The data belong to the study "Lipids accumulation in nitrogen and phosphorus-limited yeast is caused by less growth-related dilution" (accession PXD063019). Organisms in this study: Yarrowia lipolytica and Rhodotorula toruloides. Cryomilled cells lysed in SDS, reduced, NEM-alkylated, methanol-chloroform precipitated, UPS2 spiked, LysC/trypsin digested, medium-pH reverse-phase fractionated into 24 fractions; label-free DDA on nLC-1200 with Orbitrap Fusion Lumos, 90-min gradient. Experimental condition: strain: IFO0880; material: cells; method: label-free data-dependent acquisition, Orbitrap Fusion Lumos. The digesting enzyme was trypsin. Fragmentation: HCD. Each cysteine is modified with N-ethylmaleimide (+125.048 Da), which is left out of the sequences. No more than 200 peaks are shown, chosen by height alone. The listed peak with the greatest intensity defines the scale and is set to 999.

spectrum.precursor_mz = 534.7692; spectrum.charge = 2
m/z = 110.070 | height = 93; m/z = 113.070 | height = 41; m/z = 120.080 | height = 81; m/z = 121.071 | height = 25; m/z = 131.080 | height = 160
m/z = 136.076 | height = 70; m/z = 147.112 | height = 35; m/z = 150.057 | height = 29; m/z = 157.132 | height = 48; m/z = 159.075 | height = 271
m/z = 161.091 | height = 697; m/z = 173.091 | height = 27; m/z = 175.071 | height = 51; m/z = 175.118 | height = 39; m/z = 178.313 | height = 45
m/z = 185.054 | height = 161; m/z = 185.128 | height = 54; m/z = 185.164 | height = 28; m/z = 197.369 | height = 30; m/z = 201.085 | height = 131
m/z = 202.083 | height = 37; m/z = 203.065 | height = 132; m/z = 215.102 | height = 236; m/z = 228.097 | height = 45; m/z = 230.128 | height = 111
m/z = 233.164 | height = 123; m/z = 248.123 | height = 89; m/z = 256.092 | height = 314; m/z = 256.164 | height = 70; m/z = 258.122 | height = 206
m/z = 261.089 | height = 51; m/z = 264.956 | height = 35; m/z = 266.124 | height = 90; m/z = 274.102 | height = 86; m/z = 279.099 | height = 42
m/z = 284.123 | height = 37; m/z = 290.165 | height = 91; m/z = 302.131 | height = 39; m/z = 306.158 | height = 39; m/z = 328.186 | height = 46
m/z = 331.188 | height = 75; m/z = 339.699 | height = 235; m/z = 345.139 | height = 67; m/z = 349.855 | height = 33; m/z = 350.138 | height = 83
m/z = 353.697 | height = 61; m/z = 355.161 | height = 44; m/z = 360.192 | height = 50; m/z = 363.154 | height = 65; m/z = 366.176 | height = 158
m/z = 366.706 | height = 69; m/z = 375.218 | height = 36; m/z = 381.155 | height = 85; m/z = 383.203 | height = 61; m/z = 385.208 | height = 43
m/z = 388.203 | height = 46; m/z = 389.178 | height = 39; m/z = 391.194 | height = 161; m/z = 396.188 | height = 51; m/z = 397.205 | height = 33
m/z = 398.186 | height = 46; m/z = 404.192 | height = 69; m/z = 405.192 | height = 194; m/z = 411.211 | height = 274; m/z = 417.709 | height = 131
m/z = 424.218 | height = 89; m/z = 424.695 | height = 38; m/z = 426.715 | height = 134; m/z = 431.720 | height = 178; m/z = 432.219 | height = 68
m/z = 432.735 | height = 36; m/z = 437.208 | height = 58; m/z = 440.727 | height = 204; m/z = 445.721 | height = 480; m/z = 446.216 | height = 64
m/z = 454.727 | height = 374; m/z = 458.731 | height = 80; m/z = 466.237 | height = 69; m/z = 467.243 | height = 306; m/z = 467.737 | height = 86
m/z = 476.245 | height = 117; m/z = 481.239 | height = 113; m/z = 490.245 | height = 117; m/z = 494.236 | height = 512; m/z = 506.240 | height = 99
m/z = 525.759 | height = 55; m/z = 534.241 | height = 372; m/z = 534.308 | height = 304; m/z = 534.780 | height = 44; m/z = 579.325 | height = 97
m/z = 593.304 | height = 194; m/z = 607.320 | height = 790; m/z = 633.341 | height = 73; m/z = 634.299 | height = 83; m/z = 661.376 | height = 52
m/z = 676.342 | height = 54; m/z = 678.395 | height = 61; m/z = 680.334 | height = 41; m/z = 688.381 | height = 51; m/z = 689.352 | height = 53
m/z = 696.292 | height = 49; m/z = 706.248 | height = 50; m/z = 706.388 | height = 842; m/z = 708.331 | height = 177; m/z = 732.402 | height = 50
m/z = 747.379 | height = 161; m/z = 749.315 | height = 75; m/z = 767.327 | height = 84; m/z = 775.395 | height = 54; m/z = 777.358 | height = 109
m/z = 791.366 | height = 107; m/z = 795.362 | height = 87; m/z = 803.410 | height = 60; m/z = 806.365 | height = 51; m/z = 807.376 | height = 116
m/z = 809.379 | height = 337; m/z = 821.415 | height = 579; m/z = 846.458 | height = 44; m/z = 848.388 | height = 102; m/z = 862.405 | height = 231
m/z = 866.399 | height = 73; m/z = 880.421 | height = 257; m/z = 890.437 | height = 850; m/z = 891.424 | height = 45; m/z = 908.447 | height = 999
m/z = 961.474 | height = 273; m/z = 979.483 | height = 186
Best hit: LDHQLVDSAA
Estimated confidence: 0.99
Elemental formula: C45H73N13O17 | Calculated monoisotopic mass: 1067.5247 Da | Precursor error: -0.8 ppm | Explained intensity: 54% | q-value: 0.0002 | Precursor neutral mass: 1067.524 Da
What each peak is:
161.091,y2
248.123,y3
363.154,y4
366.176,b3
494.236,b4
607.320,b5
706.388,b6
353.697,b6++
821.415,b7
411.211,b7++
908.447,b8
454.727,b8++
979.483,b9
490.245,b9++
345.139,y4-H2O
688.381,b6-H2O
803.410,b7-H2O
890.437,b8-H2O
891.424,b8-NH3
445.721,b8-H2O++
446.216,b8-NH3++
961.474,b9-H2O
481.239,b9-H2O++
466.237,a4
579.325,a5
678.395,a6
525.759,prec-H2O++
131.080,internal-SA-CO
159.075,internal-SA
175.071,internal-DS-CO
185.054,internal-DS-H2O
203.065,internal-DS
215.102,internal-VD
256.092,internal-DSA-H2O
266.124,internal-HQ
274.102,internal-DSA
328.186,internal-LVD
110.070,imm. H